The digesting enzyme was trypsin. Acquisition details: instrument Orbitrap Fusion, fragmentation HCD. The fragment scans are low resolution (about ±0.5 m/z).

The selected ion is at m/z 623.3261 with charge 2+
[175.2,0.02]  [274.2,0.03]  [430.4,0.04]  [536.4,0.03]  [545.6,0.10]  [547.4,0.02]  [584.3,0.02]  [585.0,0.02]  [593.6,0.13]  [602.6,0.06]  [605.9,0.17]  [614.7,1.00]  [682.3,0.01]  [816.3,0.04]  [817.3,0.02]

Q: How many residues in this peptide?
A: Number of residues: 10.

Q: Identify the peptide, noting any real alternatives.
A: ENFRPGDRVR
P(correct): 0.99
Close rivals: -

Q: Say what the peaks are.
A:
175.2  y1
274.2  y2
430.4  y3
536.4  b9^2
545.6  y4
547.4  b4
584.3  y5-H2O
602.6  y5
614.7  prec-H2O^2
816.3  b7
817.3  b7 13C

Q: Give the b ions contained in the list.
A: b4, b7 and b9.

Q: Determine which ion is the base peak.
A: Peak at m/z 614.7, assigned prec-H2O^2: the whole peptide after loss of water.

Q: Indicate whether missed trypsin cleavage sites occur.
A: 1, located after R8.